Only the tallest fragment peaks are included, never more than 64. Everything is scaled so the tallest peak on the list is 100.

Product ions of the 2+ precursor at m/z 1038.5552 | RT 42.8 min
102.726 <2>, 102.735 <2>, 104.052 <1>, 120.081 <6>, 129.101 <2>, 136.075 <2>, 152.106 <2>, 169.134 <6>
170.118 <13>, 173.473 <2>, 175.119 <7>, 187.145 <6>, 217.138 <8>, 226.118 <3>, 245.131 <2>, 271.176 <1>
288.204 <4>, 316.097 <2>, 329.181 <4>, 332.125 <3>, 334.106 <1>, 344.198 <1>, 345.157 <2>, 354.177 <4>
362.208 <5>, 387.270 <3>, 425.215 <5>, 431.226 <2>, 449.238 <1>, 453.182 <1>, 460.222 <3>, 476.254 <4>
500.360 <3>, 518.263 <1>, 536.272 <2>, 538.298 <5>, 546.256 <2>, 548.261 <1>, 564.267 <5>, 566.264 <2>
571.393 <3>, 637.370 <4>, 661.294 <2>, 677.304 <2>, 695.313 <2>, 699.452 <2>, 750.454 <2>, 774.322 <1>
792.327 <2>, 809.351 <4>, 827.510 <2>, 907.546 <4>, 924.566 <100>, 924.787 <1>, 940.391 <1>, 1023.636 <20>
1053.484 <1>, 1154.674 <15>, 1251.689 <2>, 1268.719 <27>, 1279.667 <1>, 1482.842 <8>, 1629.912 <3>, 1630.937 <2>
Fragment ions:
mz,ion
175.12,y1 +R
288.20,y2 +I
387.27,y3 +V
500.36,y4 +L
571.39,y5 +A
699.45,y6 +Q
827.51,y7 +Q
924.57,y8 +P
1023.64,y9 +V
1154.67,y10 +M
1268.72,y11 +N
1482.84,y12 +K(hib)
1629.91,y13 +F
245.13,b2 +IM
1053.48,b8
271.18,y2-NH3
907.55,y8-NH3
1251.69,y11-NH3
217.14,a2
226.12,PQ internal
316.10,MDS-H2O internal
329.18,K(hib)N internal
334.11,MDS internal
345.16,NMV internal
354.18,PQQ internal
362.21,FK(hib) internal
425.22,PQQA internal
431.23,SFK(hib)-H2O internal
449.24,SFK(hib) internal
460.22,K(hib)NM internal
476.25,FK(hib)N internal
538.30,PQQAL internal
564.27,DSFK(hib) internal
637.37,PQQALV internal
104.05,M immonium
120.08,F immonium
Candidate: IMDSFK(hib)NMVPQQALVIR
Match confidence: 90%
Modified residues: hydroxyisobutyrylation on K6
Formula: C92H154N24O26S2
Calculated monoisotopic mass: 2075.0908 Da
Precursor error: +2.5 ppm
Share of listed intensity explained: 79%
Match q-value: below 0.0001
Protein match: Sodium/potassium-transporting ATPase subunit alpha-2 (Atp1a2, Q6PIE5)
Location: 155-171
Protein's organism: Mus musculus
Order not shown by the fragments: I1-M2, D3-S4

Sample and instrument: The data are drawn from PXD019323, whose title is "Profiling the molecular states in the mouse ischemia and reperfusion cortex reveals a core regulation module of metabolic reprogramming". Taxon: Mus musculus. The digest was prepared with trypsin. These are HCD spectra acquired on Q Exactive Plus.